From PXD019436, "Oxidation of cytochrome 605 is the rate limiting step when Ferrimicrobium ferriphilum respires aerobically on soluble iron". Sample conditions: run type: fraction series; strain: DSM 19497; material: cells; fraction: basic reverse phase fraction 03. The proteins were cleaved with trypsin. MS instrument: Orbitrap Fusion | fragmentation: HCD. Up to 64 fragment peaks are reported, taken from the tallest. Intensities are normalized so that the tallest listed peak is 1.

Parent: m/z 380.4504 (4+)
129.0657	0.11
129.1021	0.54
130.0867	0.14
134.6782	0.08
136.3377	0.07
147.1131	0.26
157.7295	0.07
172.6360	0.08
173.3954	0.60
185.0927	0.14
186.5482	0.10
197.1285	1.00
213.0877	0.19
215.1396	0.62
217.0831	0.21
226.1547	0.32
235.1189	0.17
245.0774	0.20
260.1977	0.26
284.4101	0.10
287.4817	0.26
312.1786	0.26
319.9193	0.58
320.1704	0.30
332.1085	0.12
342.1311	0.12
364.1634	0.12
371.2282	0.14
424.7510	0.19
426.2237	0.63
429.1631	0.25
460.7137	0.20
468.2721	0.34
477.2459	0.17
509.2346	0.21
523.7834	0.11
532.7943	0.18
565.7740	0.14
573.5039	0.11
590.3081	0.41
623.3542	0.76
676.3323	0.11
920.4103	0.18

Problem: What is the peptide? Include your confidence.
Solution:
1) ELPDQ[+0.9840]SPKPHEIK (prob. 0.98)

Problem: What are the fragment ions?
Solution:
623.3542 → y5
426.2237 → y11³⁺
215.1396 → a2
319.9193 → y11⁴⁺
129.1021 → y1-H2O
590.3081 → y10²⁺
468.2721 → y8²⁺
320.1704 → y11⁴⁺ isotope
260.1977 → y2
312.1786 → y5²⁺
147.1131 → y1
429.1631 → internal PDQ[+0.9840]S
424.7510 → y7²⁺
532.7943 → y9²⁺
477.2459 → internal PHEI
565.7740 → b10²⁺
371.2282 → y3-H2O
130.0867 → y1-NH3
342.1311 → internal PDQ[+0.9840]
332.1085 → internal DQ[+0.9840]S
364.1634 → internal PHE
523.7834 → y9-H2O²⁺